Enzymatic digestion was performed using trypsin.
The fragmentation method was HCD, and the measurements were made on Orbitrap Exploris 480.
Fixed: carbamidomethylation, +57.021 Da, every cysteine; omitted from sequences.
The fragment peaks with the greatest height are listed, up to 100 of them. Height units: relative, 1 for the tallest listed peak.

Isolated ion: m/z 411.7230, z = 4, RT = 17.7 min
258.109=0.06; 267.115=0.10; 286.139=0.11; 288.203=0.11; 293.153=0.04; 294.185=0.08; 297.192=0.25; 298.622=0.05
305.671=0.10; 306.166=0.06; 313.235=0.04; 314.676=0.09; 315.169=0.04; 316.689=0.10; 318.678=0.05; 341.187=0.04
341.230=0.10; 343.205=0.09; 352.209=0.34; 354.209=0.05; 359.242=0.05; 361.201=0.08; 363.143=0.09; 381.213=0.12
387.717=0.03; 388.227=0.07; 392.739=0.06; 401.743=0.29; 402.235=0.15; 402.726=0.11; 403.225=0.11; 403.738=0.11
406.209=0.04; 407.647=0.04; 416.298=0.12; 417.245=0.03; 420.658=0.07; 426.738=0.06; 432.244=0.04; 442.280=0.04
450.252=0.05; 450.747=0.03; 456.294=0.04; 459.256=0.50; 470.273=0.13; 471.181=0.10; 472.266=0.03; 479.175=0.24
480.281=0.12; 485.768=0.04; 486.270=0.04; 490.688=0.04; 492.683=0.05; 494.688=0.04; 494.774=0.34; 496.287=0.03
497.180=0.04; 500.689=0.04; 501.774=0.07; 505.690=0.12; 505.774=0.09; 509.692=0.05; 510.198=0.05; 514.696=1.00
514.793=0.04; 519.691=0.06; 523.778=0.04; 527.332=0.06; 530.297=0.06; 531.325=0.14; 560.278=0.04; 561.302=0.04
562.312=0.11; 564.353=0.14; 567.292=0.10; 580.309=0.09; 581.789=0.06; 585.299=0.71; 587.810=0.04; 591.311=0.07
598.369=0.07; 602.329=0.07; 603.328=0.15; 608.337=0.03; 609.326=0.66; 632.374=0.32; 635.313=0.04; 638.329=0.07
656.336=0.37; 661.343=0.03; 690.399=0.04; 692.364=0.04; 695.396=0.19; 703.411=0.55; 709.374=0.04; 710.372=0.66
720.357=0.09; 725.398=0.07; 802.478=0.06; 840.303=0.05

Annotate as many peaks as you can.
[(258.109, "internal-DAA"), (286.139, "internal-ADV"), (288.203, "y2"), (293.153, "b5^2"), (313.235, "a3"), (316.689, "y5^2"), (341.230, "b3"), (343.205, "y6-H2O^2"), (352.209, "y6^2"), (392.739, "y7-H2O^2"), (401.743, "y7^2"), (416.298, "y3"), (442.280, "a4"), (450.252, "y8-H2O^2"), (450.747, "y8-NH3^2"), (459.256, "y8^2"), (470.273, "b4"), (485.768, "y9-H2O^2"), (486.270, "y9-H2O^2+i"), (494.774, "y9^2"), (530.297, "y10^2"), (531.325, "y4"), (567.292, "b5-H2O"), (585.299, "b5"), (587.810, "y11^2"), (632.374, "y5"), (638.329, "b6-H2O"), (656.336, "b6"), (703.411, "y6"), (802.478, "y7")]

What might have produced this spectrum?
{"ARLEDAADVATDKLR": "99%"}

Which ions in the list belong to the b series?
b3, b4, b5 and b6.

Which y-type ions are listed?
y2, y3, y4, y5, y6, y7, y8, y9, y10 and y11.

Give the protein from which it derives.
FtsH ternary system domain-containing protein (MXAN_2899, Q1D8B3), residues 116 to 130.

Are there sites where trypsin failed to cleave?
Count: 2. Location: after R2 and K13.